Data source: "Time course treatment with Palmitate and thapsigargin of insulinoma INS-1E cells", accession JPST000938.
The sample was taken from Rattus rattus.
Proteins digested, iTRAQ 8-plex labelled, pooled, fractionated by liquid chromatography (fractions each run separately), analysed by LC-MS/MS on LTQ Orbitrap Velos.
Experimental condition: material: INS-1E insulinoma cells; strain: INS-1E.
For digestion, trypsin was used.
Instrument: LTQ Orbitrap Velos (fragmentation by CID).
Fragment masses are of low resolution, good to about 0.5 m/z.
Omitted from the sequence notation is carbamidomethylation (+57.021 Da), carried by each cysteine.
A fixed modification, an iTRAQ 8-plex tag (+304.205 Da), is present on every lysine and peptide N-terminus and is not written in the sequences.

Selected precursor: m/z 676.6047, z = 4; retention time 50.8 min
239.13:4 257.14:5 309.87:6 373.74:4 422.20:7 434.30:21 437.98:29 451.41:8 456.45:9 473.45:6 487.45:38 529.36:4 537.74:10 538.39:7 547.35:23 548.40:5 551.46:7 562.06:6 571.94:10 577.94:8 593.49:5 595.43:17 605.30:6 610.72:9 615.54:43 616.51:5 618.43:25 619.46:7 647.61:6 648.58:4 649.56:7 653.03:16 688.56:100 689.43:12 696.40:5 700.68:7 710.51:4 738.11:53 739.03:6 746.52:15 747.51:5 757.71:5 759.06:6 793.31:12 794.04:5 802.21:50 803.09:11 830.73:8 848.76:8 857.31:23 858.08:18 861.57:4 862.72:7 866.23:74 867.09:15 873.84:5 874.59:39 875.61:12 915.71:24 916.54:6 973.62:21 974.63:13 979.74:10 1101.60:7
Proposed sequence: ELAQQVQQVADDYGKCSR
Match confidence: 0.99
Mass error: -0.4 ppm | Bond coverage: 14 of 17 | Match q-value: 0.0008 | From protein: RNA helicase (Ddx17, A6HSS3) | Protein positions: 176-193 | Order not shown by the fragments: G14-K15, C16-R18
Fragment annotation: 422.20 y3, 434.30 b1, 437.98 b5++, 456.45 y5++, 487.45 b6++, 537.74 y6++, 547.35 b2, 548.40 b2 13C, 595.43 y7++, 610.72 y13+++, 615.54 b8++, 618.43 b3, 619.46 b3 13C, 653.03 y8++, 688.56 y9++, 700.68 b10++, 738.11 y10++, 746.52 b4, 747.51 b4 13C, 802.21 y11++, 866.23 y12++, 874.59 b5, 875.61 b5 13C, 915.71 y13++, 973.62 b6, 974.63 b6 13C, 979.74 y14++, 1101.60 b7